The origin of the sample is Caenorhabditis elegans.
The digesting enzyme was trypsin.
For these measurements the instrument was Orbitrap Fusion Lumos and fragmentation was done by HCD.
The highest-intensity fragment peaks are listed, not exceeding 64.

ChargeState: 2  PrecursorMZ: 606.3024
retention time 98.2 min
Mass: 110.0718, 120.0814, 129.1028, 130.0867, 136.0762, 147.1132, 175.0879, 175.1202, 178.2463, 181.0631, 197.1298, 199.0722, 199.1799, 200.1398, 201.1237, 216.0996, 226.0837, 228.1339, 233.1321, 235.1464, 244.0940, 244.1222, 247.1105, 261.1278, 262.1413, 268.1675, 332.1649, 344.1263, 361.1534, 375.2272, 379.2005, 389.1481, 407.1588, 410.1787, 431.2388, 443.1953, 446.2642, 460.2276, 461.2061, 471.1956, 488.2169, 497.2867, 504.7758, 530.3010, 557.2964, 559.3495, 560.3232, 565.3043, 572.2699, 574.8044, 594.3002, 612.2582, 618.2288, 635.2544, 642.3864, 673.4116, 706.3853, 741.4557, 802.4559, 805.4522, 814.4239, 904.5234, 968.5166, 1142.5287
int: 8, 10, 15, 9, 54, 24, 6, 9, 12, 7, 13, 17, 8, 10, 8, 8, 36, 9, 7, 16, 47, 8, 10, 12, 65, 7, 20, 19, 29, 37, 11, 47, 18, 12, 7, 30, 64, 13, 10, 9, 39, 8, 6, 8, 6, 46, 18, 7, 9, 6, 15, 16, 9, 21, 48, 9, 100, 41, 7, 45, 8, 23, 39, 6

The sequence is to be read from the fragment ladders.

The precursor at m/z 606.3024 with charge 2+ has a neutral mass of 1210.590 Da.

From a start of water plus a proton (19.018), the y ions read from the C-terminal end:
y1 147.1132: +128.0954 = K
y2 262.1413: +115.0281 = D
y3 375.2272: +113.0859 = L/I
y4 446.2642: +71.0370 = A
y5 559.3495: +113.0853 = L/I
y6 706.3853: +147.0358 = M(+15.99)
y7 805.4522: +99.0669 = V
y8 968.5166: +163.0644 = Y
From the last y ion to the intact peptide (MH+): 243.08 = perhaps D + Q, or E + N, or G + W (order unknown)

b ions in order from the N-terminus, measured from a proton (1.007):
b2 244.0940: +243.0867 = perhaps D + Q, or E + N, or G + W (order unknown)
b3 407.1588: +163.0648 = Y

Partial sequence: [243.0867]YVM(ox)LALDK. L is written for L/I.

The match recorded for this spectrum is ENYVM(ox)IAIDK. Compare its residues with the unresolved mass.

243.0867 = EN (calculated 243.086)
Whole peptide: calculated 1210.590 Da, measured 1210.590.

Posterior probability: 99%
Explained peaks: 129.1028 = y1-18; 130.0867 = y1-17; 136.0762 = immonium Y; 147.1132 = y1; 216.0996 = a2; 226.0837 = b2-18; 233.1321 = internal M(ox)I-28; 244.0940 = b2; 247.1105 = internal VM(ox); 261.1278 = internal M(ox)I; 262.1413 = y2; 332.1649 = internal M(ox)IA; 375.2272 = y3; 389.1481 = b3-18; 407.1588 = b3; 410.1787 = internal YVM(ox); 446.2642 = y4; 488.2169 = b4-18; 559.3495 = y5; 635.2544 = b5-18; 642.3864 = y6-64; 706.3853 = y6; 741.4557 = y7-64; 805.4522 = y7; 904.5234 = y8-64; 968.5166 = y8